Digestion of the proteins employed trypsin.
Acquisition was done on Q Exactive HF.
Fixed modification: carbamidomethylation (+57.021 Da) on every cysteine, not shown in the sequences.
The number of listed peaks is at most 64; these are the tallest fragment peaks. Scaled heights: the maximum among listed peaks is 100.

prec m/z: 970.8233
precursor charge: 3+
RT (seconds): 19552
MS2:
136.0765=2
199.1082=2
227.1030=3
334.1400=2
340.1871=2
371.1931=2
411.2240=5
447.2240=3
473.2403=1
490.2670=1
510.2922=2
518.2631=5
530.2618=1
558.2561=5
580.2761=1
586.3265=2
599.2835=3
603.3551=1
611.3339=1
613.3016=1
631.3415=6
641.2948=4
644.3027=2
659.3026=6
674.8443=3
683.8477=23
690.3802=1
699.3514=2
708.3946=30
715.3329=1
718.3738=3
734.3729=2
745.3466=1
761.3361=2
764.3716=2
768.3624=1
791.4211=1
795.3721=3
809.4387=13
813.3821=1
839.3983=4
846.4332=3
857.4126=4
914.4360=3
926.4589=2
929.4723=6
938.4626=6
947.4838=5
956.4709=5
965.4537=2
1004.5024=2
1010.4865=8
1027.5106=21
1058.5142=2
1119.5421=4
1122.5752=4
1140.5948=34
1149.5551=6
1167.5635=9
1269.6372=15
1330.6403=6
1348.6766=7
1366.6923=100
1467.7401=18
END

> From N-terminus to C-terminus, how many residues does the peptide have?
Number of residues: 25.

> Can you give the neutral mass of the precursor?
2909.448 Da, found by subtracting 1.00728 from the m/z and multiplying the difference by 3.

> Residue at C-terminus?
Lysine (K).

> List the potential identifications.
ALFDALSQTYGYLTPELW(diox)TPTVYTK
ID confidence: fairly confident, 90%

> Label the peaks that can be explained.
ion	m/z
imm(Y)	136.0765
internal-TP	199.1082
internal-PE	227.1030
internal-FDA	334.1400
internal-PEL	340.1871
y3	411.2240
b4	447.2240
a5	490.2670
y4	510.2922
b5	518.2631
internal-LW(diox)TP	530.2618
internal-PELW(diox)	558.2561
y5	611.3339
b6	631.3415
internal-PELW(diox)T	659.3026
y11-H2O^2+	674.8443
y11^2+	683.8477
y6-H2O	690.3802
y6	708.3946
b7	718.3738
y12^2+	734.3729
y7-H2O	791.4211
y7	809.4387
b8	846.4332
b9-H2O	929.4723
b9	947.4838
y8-NH3	1010.4865
y8	1027.5106
y9-H2O	1122.5752
y9	1140.5948
b11-H2O	1149.5551
b11	1167.5635
y10	1269.6372
b12	1330.6403
y11-H2O	1348.6766
y11	1366.6923
y12	1467.7401

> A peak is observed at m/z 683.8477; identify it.
m/z: 683.8477 | Ion: y11^2+ | Description: the last 11 residues (PELWTPTVYTK), charge 2+

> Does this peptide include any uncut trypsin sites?
Zero.

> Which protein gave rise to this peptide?
Small ribosomal subunit protein uS5 (BN1205_106930, B9PZF2, Toxoplasma gondii), residues 221 to 245.